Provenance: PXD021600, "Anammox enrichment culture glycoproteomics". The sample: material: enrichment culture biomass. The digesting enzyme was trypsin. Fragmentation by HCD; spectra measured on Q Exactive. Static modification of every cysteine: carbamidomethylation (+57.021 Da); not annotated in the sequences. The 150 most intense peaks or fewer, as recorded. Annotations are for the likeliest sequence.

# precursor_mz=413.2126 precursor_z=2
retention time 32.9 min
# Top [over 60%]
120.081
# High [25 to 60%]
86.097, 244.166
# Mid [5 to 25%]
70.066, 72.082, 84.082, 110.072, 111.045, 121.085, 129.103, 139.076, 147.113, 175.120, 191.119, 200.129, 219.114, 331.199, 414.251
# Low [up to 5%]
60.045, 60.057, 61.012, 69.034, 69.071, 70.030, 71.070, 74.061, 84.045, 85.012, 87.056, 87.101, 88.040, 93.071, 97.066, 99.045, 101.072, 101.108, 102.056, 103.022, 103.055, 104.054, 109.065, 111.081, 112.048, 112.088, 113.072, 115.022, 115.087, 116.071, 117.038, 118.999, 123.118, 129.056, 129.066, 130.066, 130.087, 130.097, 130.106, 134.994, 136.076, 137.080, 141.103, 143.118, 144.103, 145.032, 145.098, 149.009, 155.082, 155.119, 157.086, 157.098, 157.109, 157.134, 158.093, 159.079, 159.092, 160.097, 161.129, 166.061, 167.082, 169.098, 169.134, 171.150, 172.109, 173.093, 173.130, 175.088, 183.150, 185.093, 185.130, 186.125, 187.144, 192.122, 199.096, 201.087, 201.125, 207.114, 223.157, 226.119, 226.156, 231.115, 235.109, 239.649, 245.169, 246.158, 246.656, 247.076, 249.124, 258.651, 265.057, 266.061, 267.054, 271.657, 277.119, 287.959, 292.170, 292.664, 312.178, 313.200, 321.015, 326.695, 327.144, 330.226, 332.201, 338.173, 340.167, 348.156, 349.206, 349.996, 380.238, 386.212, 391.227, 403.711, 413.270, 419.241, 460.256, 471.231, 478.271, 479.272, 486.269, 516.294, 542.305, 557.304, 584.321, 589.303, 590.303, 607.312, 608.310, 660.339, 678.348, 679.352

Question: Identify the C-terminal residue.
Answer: Lysine (K)

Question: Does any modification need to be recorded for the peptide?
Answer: None.

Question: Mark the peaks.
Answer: imm(F) 120.081 | y2 244.166 | imm(P) 70.066 | a2 191.119 | y1-18 129.103 | imm(K-17) 84.082 | y1 147.113 | imm(F) 13C 121.085 | b2 219.114 | y3 331.199 | y2-18 226.156 | y5 607.312 | y1-17 130.087 | imm(E) 102.056 | imm(E-18) 84.045 | y6 678.348 | y4 478.271 | internal AE 201.087 | y2 13C 245.169 | internal SP-28 157.098 | internal AE-28 173.093 | y5-18 589.303 | y4-18 460.256 | imm(S) 60.045 | y6 13C 679.352 | internal SP 185.093 | b3 348.156 | a2 13C 192.122 | imm(K) 101.108 | y5 13C 608.310 | internal FS 235.109 | y6-18 660.339 | y3 13C 332.201 | y5-18 13C 590.303 | internal SP-18 167.082 | internal FS-28 207.114 | internal EF-28 249.124 | y4 13C 479.272 | imm(P) 13C 71.070 | internal EF 277.119

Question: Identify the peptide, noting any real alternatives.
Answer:
* FAEFSPK (confidence 0.99)

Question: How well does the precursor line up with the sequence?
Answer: The m/z calculates to 413.2107, so the error is +4.6 ppm.

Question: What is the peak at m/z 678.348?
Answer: Identity of m/z 678.348: y6 - the last 6 residues (AEFSPK), charge 1+.

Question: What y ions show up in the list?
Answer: y1, y2, y3, y4, y5 and y6.